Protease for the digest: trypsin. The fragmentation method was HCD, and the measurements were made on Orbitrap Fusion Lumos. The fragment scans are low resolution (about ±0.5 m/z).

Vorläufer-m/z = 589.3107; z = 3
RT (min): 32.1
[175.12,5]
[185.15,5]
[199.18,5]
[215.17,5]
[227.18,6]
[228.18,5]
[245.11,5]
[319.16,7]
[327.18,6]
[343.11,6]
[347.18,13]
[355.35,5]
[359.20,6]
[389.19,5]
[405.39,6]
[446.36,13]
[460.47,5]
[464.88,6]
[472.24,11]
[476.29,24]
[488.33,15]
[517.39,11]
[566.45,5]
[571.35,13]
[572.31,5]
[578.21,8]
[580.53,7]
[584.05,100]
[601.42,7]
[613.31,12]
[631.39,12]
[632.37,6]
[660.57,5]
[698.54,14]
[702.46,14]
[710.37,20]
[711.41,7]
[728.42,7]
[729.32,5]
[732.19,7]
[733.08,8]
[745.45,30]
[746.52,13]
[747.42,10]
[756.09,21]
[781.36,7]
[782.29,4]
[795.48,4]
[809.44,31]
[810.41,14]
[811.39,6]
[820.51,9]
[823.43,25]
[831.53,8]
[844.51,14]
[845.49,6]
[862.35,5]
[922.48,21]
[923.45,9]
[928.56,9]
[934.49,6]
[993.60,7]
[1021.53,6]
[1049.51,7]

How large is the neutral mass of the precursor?
Applying (m/z − 1.00728) × 3 yields 1764.910 Da.

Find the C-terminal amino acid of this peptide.
It is arginine (R).

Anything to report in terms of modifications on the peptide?
No modifications to list.

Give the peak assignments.
175.12 [y1+ +R], 446.36 [y4+ +GIT], 517.39 [y5+ +A], 631.39 [y6+ +N], 745.45 [y7+ +N], 844.51 [y8+ +V], 710.37 [b7+], 809.44 [b8+ +V], 405.39 [b8++], 922.48 [b9+ +L], 1021.53 [b10+ +V], 613.31 [y6-H2O+], 728.42 [y7-NH3+], 632.37 [y6+ iso1], 711.41 [b7+ iso1], 746.52 [y7+ iso1], 810.41 [b8+ iso1], 845.49 [y8+ iso1], 923.45 [b9+ iso1]

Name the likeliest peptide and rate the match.
AEHGSIDVLVNNAGITR
Assignment confidence: 0.99